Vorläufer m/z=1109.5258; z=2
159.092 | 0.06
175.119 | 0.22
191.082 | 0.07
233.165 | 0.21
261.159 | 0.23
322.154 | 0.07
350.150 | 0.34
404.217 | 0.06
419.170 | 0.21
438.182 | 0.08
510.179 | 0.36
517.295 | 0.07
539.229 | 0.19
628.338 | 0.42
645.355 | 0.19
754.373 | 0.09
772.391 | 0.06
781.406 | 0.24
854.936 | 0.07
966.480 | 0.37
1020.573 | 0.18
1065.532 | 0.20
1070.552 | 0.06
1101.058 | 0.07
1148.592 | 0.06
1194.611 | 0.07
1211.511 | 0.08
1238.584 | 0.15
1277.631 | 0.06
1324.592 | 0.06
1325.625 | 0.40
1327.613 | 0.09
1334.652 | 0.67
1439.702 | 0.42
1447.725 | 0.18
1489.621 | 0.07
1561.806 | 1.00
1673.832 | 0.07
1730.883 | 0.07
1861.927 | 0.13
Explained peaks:
159.09 imm(W)
322.15 a(2)
350.15 b(2)
438.18 y(3)
510.18 b(3)
539.23 y(4)
781.41 y(15)^2
854.94 y(16)^2
966.48 y(9)
1065.53 y(10)
1447.73 y(14)-NH3
1561.81 y(15)
Match: YWC[+57.0215]FPGTQLVGSAVITC[+57.0215]MK
Conf.: fairly high, 90%
PTMs: carbamidomethylation on C3 and carbamidomethylation on C17
Calculated monoisotopic mass: 2217.0421 Da
Explained intensity: 41%
Bond coverage: 7 of 18
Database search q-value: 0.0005
Measured neutral mass: 2217.037 Da
Residues the ladder does not order: Y1-W2, P5-L9, G11-I15, C17-K19

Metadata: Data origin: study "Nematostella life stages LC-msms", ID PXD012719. The sample originates from Nematostella vectensis. The study compares proteomes, especially toxin abundances, across life stages of the sea anemone Nematostella vectensis. Unfertilized eggs (4 replicates) were re-run separately from other stages to avoid carry-over of abundant adult toxins, and one adult female sample was re-run for comparability with the earlier dataset. For digestion, trypsin was used. MS/MS acquired on Q Exactive. Charge deconvolution was applied to those fragments whose charge was readable.